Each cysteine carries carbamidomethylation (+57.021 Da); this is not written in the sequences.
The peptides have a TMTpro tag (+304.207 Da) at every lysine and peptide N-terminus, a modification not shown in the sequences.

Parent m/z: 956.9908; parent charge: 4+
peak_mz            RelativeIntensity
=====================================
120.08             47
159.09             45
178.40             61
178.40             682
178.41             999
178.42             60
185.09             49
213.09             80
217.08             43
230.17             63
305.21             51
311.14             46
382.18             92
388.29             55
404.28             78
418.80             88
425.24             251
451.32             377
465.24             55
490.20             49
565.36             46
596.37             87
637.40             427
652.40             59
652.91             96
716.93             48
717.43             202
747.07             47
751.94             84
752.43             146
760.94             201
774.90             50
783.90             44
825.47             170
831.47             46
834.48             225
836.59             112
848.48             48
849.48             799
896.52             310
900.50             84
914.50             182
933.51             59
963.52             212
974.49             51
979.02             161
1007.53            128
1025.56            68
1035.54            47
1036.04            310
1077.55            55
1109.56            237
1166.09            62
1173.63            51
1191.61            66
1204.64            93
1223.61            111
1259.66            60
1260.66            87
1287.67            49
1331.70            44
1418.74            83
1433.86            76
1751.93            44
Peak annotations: 451.32: y1; 637.40: y2; 752.43: y3; 849.48: y4; 425.24: y4^2; 963.52: y5; 404.28: b1; 836.59: b2; 418.80: b2^2; 596.37: b5^2; 652.91: b6^2; 1433.86: b7; 717.43: b7^2; 760.94: b8^2; 834.48: b9^2; 914.50: b10^2; 979.02: b11^2; 1007.53: b12^2; 1036.04: b13^2; 1109.56: b14^2; 1166.09: b15^2; 1223.61: b16^2; 831.47: y4-H2O; 751.94: b8-H2O^2; 825.47: b9-H2O^2; 185.09: PD-CO internal; 213.09: PD internal; 217.08: ES internal; 120.08: Imm-F; 159.09: Imm-W; 305.21: tag ion
Rank 1: VKPEELESFCEGGM[Oxidation]LDSDTLNPDWK, probability 90%
Precursor error: +6.1 ppm
Matched intensity: 58%
Bond coverage: 19 of 24
Species: Homo sapiens
Measured neutral mass: 3823.934 Da
Stretches of unproven order: P3-E5, S17-L20

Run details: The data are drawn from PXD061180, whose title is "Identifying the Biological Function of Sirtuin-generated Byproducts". organism=Homo sapiens. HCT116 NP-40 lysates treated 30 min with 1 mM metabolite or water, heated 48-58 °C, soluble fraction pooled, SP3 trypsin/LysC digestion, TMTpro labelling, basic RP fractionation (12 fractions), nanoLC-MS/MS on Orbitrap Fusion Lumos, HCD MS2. Peptides were produced with trypsin as the protease. Spectra from Orbitrap Fusion Lumos, fragmentation method HCD.